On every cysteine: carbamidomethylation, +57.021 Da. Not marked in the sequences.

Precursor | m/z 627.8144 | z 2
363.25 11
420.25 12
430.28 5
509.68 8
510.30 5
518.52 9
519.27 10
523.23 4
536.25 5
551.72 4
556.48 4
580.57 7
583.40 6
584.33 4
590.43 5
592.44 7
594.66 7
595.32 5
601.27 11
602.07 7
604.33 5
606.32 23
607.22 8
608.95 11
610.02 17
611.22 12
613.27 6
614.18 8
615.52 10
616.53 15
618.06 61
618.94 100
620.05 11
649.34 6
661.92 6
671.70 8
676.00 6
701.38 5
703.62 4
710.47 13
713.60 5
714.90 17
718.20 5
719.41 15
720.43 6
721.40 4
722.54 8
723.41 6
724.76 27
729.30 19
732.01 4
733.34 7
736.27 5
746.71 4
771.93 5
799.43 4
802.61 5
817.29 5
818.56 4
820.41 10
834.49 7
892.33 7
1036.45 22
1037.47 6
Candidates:
1. AFSETLSVGSEK (99%)
Modified residues: none | Calculated mass: 1253.6139 Da | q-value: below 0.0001 | Observed mass: 1253.614 Da
Annotated peaks: 363.25 -> y3; 420.25 -> y4; 519.27 -> y5; 536.25 -> b5; 606.32 -> y6; 607.22 -> y6 M+1; 618.94 -> precursor-H2O++; 649.34 -> b6; 701.38 -> y7-H2O; 719.41 -> y7; 720.43 -> y7 M+1; 736.27 -> b7; 820.41 -> y8; 1036.45 -> y10; 1037.47 -> y10 M+1

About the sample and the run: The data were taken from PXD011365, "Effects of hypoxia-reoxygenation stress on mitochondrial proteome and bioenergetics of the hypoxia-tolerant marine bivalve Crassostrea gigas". Sample origin: Magallana gigas. The sample: material: gill mitochondria; extract: phosphoprotein-enriched mitochondrial proteins. Cleavage enzyme: trypsin. Low-resolution MS/MS; allow 0.5 m/z on fragment masses.